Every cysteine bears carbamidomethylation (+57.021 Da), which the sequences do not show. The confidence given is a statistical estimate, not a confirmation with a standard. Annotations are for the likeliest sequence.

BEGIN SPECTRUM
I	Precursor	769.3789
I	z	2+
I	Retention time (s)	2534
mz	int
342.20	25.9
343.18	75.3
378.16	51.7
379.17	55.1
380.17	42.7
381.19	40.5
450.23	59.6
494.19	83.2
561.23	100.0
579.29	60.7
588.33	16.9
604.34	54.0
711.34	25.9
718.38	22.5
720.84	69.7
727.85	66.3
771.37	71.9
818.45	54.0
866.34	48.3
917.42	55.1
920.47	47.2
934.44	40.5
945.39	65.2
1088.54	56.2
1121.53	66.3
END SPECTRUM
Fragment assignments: 378.16 -> b3, 450.23 -> y4, 604.34 -> b5, 711.34 -> y12-NH3^2, 718.38 -> b6, 917.42 -> y8-NH3, 934.44 -> y8, 1088.54 -> b9
Peptide: VYDLLNQNQSTSR (very likely)
Modified residues: none | Chemical formula: C64H104N20O24 | Intensity explained: 27% | Protein: Outer membrane receptor proteins, mostly Fe transport (SAMN05444388_103225, A0A1M5KUY8) | Location: 854-866

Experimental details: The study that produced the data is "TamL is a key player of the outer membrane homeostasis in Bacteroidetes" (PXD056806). Species sampled: Flavobacterium johnsoniae. The sample: medium: CYE medium. Proteolytic enzyme: trypsin. The instrument used was timsTOF Pro.